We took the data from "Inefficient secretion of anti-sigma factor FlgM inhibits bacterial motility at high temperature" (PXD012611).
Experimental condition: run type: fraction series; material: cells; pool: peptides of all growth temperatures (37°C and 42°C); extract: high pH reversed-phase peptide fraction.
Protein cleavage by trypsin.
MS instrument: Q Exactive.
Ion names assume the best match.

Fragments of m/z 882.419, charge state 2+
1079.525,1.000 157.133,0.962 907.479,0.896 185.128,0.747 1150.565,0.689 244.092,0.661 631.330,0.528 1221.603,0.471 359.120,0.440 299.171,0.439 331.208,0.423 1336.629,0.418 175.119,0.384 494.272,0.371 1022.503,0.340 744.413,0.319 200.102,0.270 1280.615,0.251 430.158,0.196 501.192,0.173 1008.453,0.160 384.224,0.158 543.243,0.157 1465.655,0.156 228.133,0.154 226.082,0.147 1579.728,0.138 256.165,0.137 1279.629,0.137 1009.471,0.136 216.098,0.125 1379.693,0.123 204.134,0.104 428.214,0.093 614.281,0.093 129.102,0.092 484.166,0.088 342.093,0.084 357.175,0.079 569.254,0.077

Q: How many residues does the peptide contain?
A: 16 residues.

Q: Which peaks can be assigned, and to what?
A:
ion	m/z
y1	175.119
y3	331.208
y4	494.272
y5	631.330
y6	744.413
y7	907.479
y8	1022.503
y9	1079.525
y10	1150.565
y11	1221.603
y12	1336.629
y13	1465.655
b2	185.128
b3	299.171
b4	428.214
b5	543.243
b6	614.281
a2	157.133
internal-AAG	200.102
internal-NE-CO	216.098
internal-NE-H2O	226.082
internal-IN	228.133
internal-NE	244.092
internal-INE	357.175
internal-NED	359.120
internal-NEDA	430.158

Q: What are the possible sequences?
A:
- AINEDAAGN(+0.98)YIHYGVR [high, 99%]

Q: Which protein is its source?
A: Transketolase 1 (tktA, P27302), residues 395 to 410.

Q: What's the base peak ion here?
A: At m/z 1079.525 the ion is y9, which denotes the last 9 residues (GNYIHYGVR), charge 1+.